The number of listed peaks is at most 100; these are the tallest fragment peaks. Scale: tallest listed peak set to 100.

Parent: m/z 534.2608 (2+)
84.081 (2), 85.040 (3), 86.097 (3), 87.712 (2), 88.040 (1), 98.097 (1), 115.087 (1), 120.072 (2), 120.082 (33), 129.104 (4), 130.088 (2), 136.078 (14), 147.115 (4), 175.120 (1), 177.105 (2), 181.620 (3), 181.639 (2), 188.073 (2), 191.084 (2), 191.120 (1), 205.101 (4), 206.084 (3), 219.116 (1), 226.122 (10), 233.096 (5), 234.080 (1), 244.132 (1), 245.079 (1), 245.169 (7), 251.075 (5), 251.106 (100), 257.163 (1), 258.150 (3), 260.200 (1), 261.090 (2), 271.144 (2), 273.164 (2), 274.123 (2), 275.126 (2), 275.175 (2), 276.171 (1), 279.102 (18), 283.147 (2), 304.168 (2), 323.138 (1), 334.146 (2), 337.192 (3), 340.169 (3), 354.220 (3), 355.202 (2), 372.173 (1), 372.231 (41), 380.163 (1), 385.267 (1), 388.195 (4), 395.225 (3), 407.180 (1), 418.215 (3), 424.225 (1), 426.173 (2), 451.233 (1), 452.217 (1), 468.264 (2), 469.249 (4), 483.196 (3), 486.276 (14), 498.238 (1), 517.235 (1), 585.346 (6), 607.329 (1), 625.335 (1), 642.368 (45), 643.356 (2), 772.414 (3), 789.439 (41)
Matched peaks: {"y_1 +K": 147.115, "y_2 +Q": 275.175, "y_3 +P": 372.231, "y_4 +N": 486.276, "y_5 +V": 585.346, "y_6 +G": 642.368, "y_7 +F": 789.439, "y_7^2": 395.225, "b_2 +DY": 279.102, "b_3 +F": 426.173, "b_4 +G": 483.196, "y_1-H2O": 129.104, "y_1-NH3": 130.088, "y_2-H2O": 257.163, "y_2-NH3": 258.150, "y_3-H2O": 354.220, "y_3-NH3": 355.202, "y_4-H2O": 468.264, "y_4-NH3": 469.249, "y_6-NH3": 625.335, "y_7-NH3": 772.414, "b_2-H2O": 261.090, "a_1": 88.040, "a_2": 251.106, "internal FG-CO": 177.105, "internal FG": 205.101, "internal PQ": 226.122, "internal GVN": 271.144, "internal NPQ": 340.169, "internal FGVN": 418.215, "imm. K-NH3": 84.081, "imm. F": 120.082, "imm. Y": 136.078}
Top hit: DYFGVNPQK (confidence 99%)
Precursor mass error: -1.2 ppm | Backbone bonds with an ion: 7 of 8 | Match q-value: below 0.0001 | Order taken from the database: D1-Y2

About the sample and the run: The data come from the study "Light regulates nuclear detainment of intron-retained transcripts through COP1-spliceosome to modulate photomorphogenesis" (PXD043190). Source organism: Arabidopsis thaliana. Immunoprecipitation of tagged DCS proteins, on-bead Lys-C/trypsin digestion, StageTip cleanup; Easy-nLC 1200 with a 35 cm C18 column, 75 min gradient; Orbitrap Eclipse DDA with HCD fragmentation and ion-trap MS2. Digestion was done with trypsin. The fragments were produced by HCD.